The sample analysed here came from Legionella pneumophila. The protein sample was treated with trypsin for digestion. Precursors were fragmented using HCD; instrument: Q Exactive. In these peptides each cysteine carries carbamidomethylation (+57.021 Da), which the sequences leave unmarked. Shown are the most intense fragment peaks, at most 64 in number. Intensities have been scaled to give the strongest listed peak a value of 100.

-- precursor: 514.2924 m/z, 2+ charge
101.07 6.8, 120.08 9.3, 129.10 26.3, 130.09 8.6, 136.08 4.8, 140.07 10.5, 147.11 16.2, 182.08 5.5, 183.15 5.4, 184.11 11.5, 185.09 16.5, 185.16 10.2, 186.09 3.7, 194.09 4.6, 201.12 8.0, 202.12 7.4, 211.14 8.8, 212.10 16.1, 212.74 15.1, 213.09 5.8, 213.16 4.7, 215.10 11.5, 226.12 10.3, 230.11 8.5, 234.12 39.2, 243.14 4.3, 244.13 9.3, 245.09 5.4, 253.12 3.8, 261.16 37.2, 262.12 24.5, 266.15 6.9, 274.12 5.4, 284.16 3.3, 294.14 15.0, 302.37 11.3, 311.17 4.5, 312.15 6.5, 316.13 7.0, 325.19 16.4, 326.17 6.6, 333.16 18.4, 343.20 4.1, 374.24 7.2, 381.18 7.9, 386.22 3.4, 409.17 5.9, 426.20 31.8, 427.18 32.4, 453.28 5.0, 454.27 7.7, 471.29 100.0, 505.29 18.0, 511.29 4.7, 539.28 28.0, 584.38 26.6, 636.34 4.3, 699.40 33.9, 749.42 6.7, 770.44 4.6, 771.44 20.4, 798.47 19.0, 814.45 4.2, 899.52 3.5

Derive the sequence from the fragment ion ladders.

The neutral mass calculated from the precursor m/z 514.2924 and charge 2+ is 1026.570 Da.

The y series goes from the C-terminus, and its starting value is water plus a proton (19.018):
y1 147.11: +128.09 = K
y2 261.16: +114.05 = N
y3 374.24: +113.08 = L/I
y4 471.29: +97.05 = P
y5 584.38: +113.09 = L/I
y6 699.40: +115.02 = D
y7 798.47: +99.07 = V
y8 899.52: +101.05 = T
From: last y ion; to: whole peptide (MH+); difference: 128.06 = Q

The peptide in the match is QTVDIPLNK, at 1026.571 Da by calculation. These steps cannot tell L from I.

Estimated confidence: high, 99%
What each peak is: a1 at 101.07; y1-H2O at 129.10; y1-NH3 at 130.09; y1 at 147.11; int(IP-CO) at 183.15; int(TV) at 201.12; a2 at 202.12; int(IP) at 211.14; b2-H2O at 212.10; b2-NH3 at 213.09; int(VD) at 215.10; b2 at 230.11; y2-H2O at 243.14; y2-NH3 at 244.13; y2 at 261.16; b3-H2O at 311.17; b3-NH3 at 312.15; int(PLN) at 325.19; int(DIP) at 326.17; y3 at 374.24; b4-H2O at 426.20; b4-NH3 at 427.18; y4-H2O at 453.28; y4-NH3 at 454.27; y4 at 471.29; precursor-H2O²⁺ at 505.29; b5-H2O at 539.28; y5 at 584.38; b6-H2O at 636.34; y6 at 699.40; b7-H2O at 749.42; y7 at 798.47; y8 at 899.52